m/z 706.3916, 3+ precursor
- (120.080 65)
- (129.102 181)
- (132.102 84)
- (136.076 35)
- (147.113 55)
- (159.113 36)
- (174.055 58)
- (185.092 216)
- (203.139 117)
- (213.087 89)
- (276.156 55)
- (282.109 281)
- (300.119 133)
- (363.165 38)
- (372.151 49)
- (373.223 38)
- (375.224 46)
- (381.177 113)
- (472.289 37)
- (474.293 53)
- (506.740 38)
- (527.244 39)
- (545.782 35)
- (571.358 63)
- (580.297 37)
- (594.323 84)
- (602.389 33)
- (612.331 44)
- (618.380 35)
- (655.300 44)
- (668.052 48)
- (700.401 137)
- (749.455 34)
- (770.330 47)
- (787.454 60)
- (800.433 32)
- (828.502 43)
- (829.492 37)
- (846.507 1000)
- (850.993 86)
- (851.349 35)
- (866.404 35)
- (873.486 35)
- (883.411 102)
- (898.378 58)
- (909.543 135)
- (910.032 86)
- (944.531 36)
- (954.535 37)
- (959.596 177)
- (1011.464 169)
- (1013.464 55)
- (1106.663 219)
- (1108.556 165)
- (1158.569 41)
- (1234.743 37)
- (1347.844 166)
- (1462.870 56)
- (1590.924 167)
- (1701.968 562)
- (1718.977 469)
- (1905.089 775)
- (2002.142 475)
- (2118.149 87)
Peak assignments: y1 +K at 147.113; y2 +E at 276.156; y3 +V at 375.224; y4 +V at 474.293; y5 +K at 602.389; y6 +F at 749.455; y7 +P at 846.507; y8 +L at 959.596; y9 +F at 1106.663; y10 +K at 1234.743; y11 +I at 1347.844; y12 +D at 1462.870; y13 +Q at 1590.924; y14 +Q at 1718.977; y15(2+) +V at 909.543; y16 +S at 1905.089; y17 +P at 2002.142; y17(3+) at 668.052; b2 +DP at 213.087; b3 +S at 300.119; b5 +VQ at 527.244; b6 +Q at 655.300; b7 +D at 770.330; b8 +I at 883.411; b10 +KF at 1158.569; y1-H2O at 129.102; y7-H2O at 828.502; y7-NH3 at 829.492; y13-NH3(2+) at 787.454; y14-NH3 at 1701.968; y14-H2O(2+) at 850.993; y16-NH3(2+) at 944.531; b3-H2O at 282.109; b4-H2O at 381.177; a2 at 185.092; QQD internal at 372.151; PFK internal at 373.223; PFKV internal at 472.289; PFKVV internal at 571.358; PFKVVE internal at 700.401; imm. F at 120.080
Possible sequences:
  DPSVQQDIKFLPFKVVEK - secure
Formula: C99H157N23O28
Calculated mass: 2116.1568 Da
Mass error: -1.8 ppm
Share of listed intensity explained: 82%
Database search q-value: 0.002
Source protein: Endoplasmic reticulum chaperone BiP (HSPA5, P11021)
Position in protein: 105-122
Measured neutral mass: 2116.153 Da
Stretches of unproven order: none

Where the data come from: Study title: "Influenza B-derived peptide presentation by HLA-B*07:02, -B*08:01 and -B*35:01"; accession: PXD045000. The sample was prepared from Homo sapiens. Sample conditions: strain: C1R.B*07:02; material: B-lymphoblastoid cells; genotype: transfected with HLA-B*07:02; treatment: uninfected; extract: HLA class I peptides immunopurified with W6/32 antibody; fraction: pool 9. Protease treatment was omitted before the peptides were measured. Instrument used: Q Exactive.